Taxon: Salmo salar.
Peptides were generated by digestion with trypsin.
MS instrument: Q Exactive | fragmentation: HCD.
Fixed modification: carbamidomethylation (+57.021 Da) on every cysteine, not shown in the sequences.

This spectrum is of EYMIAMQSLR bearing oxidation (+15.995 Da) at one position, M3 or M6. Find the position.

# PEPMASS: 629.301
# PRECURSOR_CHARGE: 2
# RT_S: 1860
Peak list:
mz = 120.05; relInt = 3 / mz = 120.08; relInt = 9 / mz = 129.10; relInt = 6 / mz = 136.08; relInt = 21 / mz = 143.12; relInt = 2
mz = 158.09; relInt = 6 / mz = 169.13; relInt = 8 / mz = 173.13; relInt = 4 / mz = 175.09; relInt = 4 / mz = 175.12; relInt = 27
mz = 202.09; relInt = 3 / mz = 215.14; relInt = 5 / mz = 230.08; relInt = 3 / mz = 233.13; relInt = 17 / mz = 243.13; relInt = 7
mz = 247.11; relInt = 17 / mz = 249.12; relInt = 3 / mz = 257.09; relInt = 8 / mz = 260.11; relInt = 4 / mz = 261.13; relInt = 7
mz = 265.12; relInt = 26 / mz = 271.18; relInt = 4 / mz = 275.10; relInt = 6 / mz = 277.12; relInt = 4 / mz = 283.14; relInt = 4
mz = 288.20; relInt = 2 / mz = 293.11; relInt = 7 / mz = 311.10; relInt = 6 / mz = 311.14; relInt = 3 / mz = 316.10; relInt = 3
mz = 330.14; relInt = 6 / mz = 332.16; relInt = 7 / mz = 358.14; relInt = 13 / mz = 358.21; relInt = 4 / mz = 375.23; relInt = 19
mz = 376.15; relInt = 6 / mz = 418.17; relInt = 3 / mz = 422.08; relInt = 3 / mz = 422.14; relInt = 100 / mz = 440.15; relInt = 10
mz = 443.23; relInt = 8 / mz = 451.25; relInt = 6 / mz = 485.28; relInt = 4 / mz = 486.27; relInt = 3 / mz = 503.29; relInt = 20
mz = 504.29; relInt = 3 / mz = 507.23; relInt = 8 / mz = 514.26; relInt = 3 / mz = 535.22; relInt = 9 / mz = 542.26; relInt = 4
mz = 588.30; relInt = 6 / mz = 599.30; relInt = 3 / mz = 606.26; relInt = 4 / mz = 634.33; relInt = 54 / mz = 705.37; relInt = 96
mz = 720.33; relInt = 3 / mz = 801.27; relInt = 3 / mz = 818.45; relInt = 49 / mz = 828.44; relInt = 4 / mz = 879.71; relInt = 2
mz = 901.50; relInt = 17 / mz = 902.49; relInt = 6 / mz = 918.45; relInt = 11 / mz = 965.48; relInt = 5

With the modification on M3 there is a fit to y5 at 634.33, y6 at 705.37 and y7 at 818.45; with it on M6 there is not. The site is M3: EYM(+15.99)IAMQSLR.

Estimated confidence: 99%
Peak identities: 136.08 -> Imm-Y | 158.09 -> y1-NH3 | 175.12 -> y1 | 233.13 -> int(M(+15.99)I-CO) | 260.11 -> int(MQ) | 261.13 -> int(M(+15.99)I) | 265.12 -> a2 | 271.18 -> y2-NH3 | 275.10 -> b2-H2O | 288.20 -> y2 | 293.11 -> b2 | 311.10 -> int(YM(+15.99)) | 332.16 -> int(M(+15.99)IA) | 358.21 -> y3-NH3 | 375.23 -> y3 | 376.15 -> b3-CH4SO | 418.17 -> int(AMQS) | 422.14 -> b3-H2O | 440.15 -> b3 | 485.28 -> y4-H2O | 486.27 -> y4-NH3 | 503.29 -> y4 | 535.22 -> b4-H2O | 606.26 -> b5-H2O | 634.33 -> y5 | 705.37 -> y6 | 818.45 -> y7 | 901.50 -> y8-CH4SO